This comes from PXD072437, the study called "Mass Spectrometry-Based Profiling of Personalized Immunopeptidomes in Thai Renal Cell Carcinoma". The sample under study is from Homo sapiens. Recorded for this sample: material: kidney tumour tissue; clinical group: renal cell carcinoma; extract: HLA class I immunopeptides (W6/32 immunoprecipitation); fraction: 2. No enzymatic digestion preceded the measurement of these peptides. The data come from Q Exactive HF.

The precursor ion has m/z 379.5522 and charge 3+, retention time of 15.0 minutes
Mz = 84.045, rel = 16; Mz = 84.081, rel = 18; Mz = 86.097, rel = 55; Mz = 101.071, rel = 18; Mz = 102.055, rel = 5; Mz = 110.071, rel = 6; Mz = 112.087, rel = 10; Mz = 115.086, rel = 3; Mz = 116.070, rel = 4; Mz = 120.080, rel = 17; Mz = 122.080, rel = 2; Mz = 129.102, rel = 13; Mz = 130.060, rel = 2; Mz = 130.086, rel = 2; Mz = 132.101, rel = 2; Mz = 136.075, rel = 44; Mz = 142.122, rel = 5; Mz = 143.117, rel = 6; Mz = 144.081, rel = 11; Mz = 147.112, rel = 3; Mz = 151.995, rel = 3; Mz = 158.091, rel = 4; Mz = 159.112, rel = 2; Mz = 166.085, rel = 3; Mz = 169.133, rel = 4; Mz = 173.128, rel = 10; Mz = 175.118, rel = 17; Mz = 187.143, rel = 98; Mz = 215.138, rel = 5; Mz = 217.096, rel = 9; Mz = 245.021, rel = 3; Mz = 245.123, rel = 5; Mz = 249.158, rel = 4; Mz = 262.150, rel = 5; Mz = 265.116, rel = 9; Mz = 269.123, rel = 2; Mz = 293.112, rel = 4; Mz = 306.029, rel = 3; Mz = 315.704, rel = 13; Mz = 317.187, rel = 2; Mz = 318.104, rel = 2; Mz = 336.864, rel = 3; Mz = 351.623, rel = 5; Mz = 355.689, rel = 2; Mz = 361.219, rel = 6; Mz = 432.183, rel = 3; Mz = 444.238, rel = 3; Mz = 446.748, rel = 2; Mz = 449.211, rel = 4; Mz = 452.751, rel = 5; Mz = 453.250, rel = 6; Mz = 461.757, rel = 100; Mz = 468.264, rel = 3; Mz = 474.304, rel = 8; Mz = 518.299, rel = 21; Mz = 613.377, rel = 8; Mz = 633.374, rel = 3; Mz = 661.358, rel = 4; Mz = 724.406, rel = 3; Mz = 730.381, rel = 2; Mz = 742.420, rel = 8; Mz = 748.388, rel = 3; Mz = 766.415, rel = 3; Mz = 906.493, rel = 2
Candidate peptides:
  TLYERIVSR	99%
Modifications: none | Molecular formula: C50H85N15O15 | Theoretical neutral mass: 1135.6350 Da | Bond coverage: 7 of 8 | From protein: 5-hydroxymethyl-dUMP N-hydrolase (DNPH1, O43598) | Order not shown by the fragments: Y3-E4
Marked peaks: 84.045 is imm E-H2O, 86.097 is imm L/I, 102.055 is imm E, 112.087 is imm R-NH3, 136.075 is imm Y, 158.091 is y1-NH3, 175.118 is y1, 187.143 is a2, 215.138 is b2, 245.123 is y2-NH3, 262.150 is y2, 265.116 is internal YE-CO, 293.112 is internal YE, 315.704 is y5²⁺, 361.219 is y3, 449.211 is internal YER, 452.751 is y7-H2O²⁺, 461.757 is y7²⁺, 474.304 is y4, 518.299 is y8²⁺, 613.377 is y5-NH3, 742.420 is y6-NH3